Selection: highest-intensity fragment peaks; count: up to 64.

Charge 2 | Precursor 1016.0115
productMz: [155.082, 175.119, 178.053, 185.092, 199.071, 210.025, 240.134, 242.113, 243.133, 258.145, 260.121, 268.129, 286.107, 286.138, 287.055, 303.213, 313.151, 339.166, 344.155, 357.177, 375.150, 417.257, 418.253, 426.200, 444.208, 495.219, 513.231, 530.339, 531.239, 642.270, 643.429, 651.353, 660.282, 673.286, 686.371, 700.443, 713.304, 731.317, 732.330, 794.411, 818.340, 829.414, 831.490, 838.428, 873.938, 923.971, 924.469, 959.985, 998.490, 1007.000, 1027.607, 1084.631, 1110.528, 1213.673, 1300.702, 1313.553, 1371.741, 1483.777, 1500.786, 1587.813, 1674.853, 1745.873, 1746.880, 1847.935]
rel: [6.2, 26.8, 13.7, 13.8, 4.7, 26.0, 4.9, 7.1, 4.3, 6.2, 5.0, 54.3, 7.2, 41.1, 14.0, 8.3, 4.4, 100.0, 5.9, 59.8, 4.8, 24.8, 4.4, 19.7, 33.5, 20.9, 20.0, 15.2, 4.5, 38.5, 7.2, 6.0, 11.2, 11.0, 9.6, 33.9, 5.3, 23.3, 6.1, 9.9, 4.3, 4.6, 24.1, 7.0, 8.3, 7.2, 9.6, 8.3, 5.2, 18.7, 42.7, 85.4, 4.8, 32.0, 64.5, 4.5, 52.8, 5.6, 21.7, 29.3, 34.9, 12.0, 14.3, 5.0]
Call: [+42.0106]-AATASSEASEGPVMGLINKR
Confidence: 0.99
Competing matches: n/a
Modified residues: acetylation on the N-terminus
Matched intensity: 86%
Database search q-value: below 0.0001
Peak identities: b(4)-H2O+ = 339.166, y(10)+ = 1084.631, y(12)+ = 1300.702, b(4)+ = 357.177, b(3)-H2O+ = 268.129, y(13)+ = 1371.741, y(9)+ = 1027.607, b(3)+ = 286.138, b(7)-H2O+ = 642.270, y(16)+ = 1674.853, y(6)+ = 700.443, b(5)+ = 444.208, y(11)+ = 1213.673, y(15)+ = 1587.813, y(1)+ = 175.119, y(3)+ = 417.257, y(7)+ = 831.490, b(8)+ = 731.317, y(14)+ = 1500.786, b(6)-H2O+ = 513.231, b(5)-H2O+ = 426.200, parent-H2O++ = 1007.000, y(4)+ = 530.339, y(17)+ isotope = 1746.880, b(2)+ = 185.092, y(17)+ = 1745.873, b(7)+ = 660.282, y(15)++ = 794.411, y(18)++ isotope = 924.469, y(13)++ = 686.371, y(2)+ = 303.213, y(18)++ = 923.971, y(5)+ = 643.429, internal TAS-H2O = 242.113, internal GP = 155.082, a(3)+ = 258.145, y(14)-NH3+ = 1483.777, b(8)-H2O+ = 713.304, internal TAS = 260.121, internal ASSE = 375.150, y(16)-NH3++ = 829.414, b(14)-H2O+ = 1313.553, b(6)+ = 531.239, b(9)+ = 818.340

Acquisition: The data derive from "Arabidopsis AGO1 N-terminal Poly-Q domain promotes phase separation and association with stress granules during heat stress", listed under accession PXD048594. In terms of species, the sample is from Arabidopsis thaliana. Conditions of this sample: material: seedlings, GFP immunoprecipitate. Enzyme: trypsin. Mass spectrometer: Q Exactive Plus.